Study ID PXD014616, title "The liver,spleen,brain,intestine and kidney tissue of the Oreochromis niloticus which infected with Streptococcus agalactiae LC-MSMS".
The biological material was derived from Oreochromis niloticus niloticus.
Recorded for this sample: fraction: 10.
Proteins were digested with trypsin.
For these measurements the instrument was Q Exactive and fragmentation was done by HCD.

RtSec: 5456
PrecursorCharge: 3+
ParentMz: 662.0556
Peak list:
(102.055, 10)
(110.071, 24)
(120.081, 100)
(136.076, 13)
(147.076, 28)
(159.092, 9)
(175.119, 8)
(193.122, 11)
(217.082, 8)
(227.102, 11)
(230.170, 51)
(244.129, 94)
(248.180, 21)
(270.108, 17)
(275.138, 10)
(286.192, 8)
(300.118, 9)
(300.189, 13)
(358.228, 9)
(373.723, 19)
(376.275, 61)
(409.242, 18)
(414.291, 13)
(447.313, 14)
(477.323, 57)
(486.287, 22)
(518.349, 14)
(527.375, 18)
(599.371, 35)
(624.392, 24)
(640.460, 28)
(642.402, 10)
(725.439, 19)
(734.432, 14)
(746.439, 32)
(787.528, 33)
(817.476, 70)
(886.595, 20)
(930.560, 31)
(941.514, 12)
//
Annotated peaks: immonium E = 102.06 | immonium F = 120.08 | internal-SE = 217.08 | tag ion = 230.17 | b1 = 358.23 | y1 = 376.28 | y2 = 477.32 | b2 = 486.29 | b3 = 599.37 | y3 = 624.39 | y4 = 725.44 | b4 = 746.44 | b5 = 817.48 | b6 = 930.56 | y6 = 941.51
Possible sequences:
#1 (+229.16)-QQIFAILSETFTK(+229.16), 99%
Molecular formula: C87[13C]8H152N18[15N]2O25
Calculated mass: 1983.1447 Da
Explained intensity: 53%
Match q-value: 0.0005
Residues the ladder does not order: S8-E9